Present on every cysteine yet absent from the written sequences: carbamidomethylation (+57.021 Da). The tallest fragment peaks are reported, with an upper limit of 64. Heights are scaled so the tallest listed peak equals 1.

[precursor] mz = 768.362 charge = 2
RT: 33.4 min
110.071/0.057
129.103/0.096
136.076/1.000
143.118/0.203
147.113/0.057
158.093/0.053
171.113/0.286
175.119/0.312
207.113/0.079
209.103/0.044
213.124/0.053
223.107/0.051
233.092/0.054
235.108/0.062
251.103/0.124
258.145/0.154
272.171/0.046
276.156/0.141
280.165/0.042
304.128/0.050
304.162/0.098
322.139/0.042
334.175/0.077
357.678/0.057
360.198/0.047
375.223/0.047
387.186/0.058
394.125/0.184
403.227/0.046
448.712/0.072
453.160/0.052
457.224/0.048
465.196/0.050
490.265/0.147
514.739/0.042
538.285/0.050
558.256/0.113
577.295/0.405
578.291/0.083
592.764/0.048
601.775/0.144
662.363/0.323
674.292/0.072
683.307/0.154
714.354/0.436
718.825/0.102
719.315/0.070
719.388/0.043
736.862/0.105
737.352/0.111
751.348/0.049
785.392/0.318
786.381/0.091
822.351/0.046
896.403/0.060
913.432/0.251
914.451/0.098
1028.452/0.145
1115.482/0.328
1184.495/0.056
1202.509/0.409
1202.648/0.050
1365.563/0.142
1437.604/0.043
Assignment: VAYSSDQAHSSVER
Match probability: 0.90
Next best: none found
Theoretical neutral mass: 1534.7012 Da
Backbone bonds with an ion: 13 of 13
Source protein: Aromatic-L-amino-acid decarboxylase (DDC, P20711)
Position in protein: 184-197
Species: Homo sapiens
Neutral mass: 1534.709 Da
Fragment matches:
110.071/0.057 = Imm-H
129.103/0.096 = unknown
136.076/1.000 = Imm-Y
143.118/0.203 = a2
147.113/0.057 = unknown
158.093/0.053 = y1-17
171.113/0.286 = b2
175.119/0.312 = y1
207.113/0.079 = internal-AY-28
209.103/0.044 = internal-AH
213.124/0.053 = unknown
223.107/0.051 = internal-YS-28
233.092/0.054 = internal-YS-18
235.108/0.062 = internal-AY
251.103/0.124 = internal-YS
258.145/0.154 = unknown
272.171/0.046 = unknown
276.156/0.141 = unknown
280.165/0.042 = unknown
304.128/0.050 = internal-AYS-18
304.162/0.098 = y2
322.139/0.042 = internal-AYS
334.175/0.077 = b3
357.678/0.057 = unknown
360.198/0.047 = unknown
375.223/0.047 = unknown
387.186/0.058 = unknown
394.125/0.184 = unknown
403.227/0.046 = y3
448.712/0.072 = y8-17^2
453.160/0.052 = internal-YSSD
457.224/0.048 = y8^2
465.196/0.050 = unknown
490.265/0.147 = y4
514.739/0.042 = y9^2
538.285/0.050 = unknown
558.256/0.113 = y10^2
577.295/0.405 = y5
578.291/0.083 = unknown
592.764/0.048 = y11-18^2
601.775/0.144 = y11^2
662.363/0.323 = unknown
674.292/0.072 = unknown
683.307/0.154 = y12^2
714.354/0.436 = y6
718.825/0.102 = y13^2
719.315/0.070 = unknown
719.388/0.043 = unknown
736.862/0.105 = unknown
737.352/0.111 = unknown
751.348/0.049 = unknown
785.392/0.318 = y7
786.381/0.091 = unknown
822.351/0.046 = unknown
896.403/0.060 = unknown
913.432/0.251 = unknown
914.451/0.098 = unknown
1028.452/0.145 = b10-18
1115.482/0.328 = b11-18
1184.495/0.056 = unknown
1202.509/0.409 = unknown
1202.648/0.050 = unknown
1365.563/0.142 = unknown
1437.604/0.043 = unknown

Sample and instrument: Organism(s): Homo sapiens. Sample details: clinical group: histologically normal; time: adult; material: kidney; extract: SDS-PAGE gel protein fractionation; method: gel fractionation, LTQ Orbitrap Elite; fraction: 21. Fragmentation used: HCD.